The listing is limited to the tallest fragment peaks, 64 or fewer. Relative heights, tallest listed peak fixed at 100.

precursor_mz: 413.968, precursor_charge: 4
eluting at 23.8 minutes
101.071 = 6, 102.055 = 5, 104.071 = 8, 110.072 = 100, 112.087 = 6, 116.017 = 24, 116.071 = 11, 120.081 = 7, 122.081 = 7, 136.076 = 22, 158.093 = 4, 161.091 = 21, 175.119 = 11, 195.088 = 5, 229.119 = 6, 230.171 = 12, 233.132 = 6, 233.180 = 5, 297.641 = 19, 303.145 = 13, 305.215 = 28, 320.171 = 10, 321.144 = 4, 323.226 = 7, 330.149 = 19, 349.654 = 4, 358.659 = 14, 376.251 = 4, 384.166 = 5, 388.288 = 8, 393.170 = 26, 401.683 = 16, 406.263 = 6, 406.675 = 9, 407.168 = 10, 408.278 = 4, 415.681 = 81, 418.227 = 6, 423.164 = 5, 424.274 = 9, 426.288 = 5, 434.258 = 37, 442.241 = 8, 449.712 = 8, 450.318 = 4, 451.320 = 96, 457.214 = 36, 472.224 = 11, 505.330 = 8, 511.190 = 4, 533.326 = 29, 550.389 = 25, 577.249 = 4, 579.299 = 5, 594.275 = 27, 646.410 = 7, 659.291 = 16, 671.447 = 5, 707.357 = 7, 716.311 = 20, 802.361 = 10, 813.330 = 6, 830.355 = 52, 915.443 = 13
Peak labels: [(451.32, "y1+ +K(tmtpro)"), (550.39, "y2+ +V"), (320.17, "b2+ +YR"), (229.12, "b3++ +H"), (659.29, "b5+ +SD"), (330.15, "b5++"), (716.31, "b6+ +G"), (358.66, "b6++"), (830.36, "b7+ +N"), (415.68, "b7++"), (472.22, "b8++ +L"), (303.15, "b2-NH3+"), (321.14, "b5-H2O++"), (349.65, "b6-H2O++"), (813.33, "b7-NH3+"), (406.68, "b7-H2O++"), (407.17, "b7-NH3++"), (802.36, "a7+"), (110.07, "Imm-H"), (112.09, "Imm-R-NH3"), (136.08, "Imm-Y"), (305.22, "intact tag")]
Candidates:
1) YRHSDGNLC(cam)VK(tmtpro) (firm)
Mods: carbamidomethylation on C9 and a TMTpro tag on K11
Explained intensity: 55%
Cleavages seen: 8 of 10
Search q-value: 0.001
Species: Homo sapiens
Neutral mass: 1651.843 Da
Residues the ladder does not order: Y1-R2, S4-D5

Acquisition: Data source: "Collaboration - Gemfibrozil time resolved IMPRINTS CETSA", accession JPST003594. This one is from Homo sapiens. Sample details: strain: PC3; fraction: 5. Cleaved with trypsin. Spectra were acquired by HCD fragmentation; the instrument was Q Exactive.